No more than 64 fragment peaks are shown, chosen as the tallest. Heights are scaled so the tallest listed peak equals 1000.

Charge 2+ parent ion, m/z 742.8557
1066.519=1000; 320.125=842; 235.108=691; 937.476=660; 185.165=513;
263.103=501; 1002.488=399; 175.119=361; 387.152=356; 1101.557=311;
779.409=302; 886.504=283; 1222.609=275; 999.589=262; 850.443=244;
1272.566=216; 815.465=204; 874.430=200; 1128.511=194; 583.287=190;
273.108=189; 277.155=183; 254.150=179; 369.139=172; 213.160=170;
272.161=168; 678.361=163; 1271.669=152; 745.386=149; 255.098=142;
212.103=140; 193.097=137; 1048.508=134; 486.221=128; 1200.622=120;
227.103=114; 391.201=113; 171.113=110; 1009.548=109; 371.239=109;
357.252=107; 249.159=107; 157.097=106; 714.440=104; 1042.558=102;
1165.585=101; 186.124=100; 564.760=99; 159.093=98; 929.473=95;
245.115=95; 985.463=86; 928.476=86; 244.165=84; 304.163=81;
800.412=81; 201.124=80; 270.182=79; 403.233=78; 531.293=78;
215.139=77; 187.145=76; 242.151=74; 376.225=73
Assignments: 175.12 -> y(1)+, 304.16 -> y(2)+, 403.23 -> y(3)+, 531.29 -> y(4)+, 678.36 -> y(5)+, 779.41 -> y(6)+, 850.44 -> y(7)+, 937.48 -> y(8)+, 1066.52 -> y(9)+, 1165.59 -> y(10)+, 1222.61 -> y(11)+, 263.10 -> b(2)+, 320.13 -> b(3)+, 1048.51 -> y(9)-H2O+, 235.11 -> a(2)+, 157.10 -> internal GV
Best match: DFGVESATFQVER
Confidence: 99%
Mods: none
Chemical formula: C65H97N17O23
Share of listed intensity explained: 43%
Backbone bonds with an ion: 11 of 12
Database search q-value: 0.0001
Measured neutral mass: 1483.697 Da
Probable second peptide in the scan: ITGLVQEAEEAGIR, 2+, precursor 743.40. Ions: 215.14 -> b(2)+, 272.16 -> b(3)+, 745.39 -> y(7)+, 874.43 -> y(8)+, 1002.49 -> y(9)+, 1101.56 -> y(10)+, 1271.67 -> y(12)+

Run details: This one is from Bombyx mori. The sample: material: whole animal; time: egg, freshly laid (white); stage: egg. The digestion used trypsin. MS2 spectra: HCD, acquired on Orbitrap Exploris 480.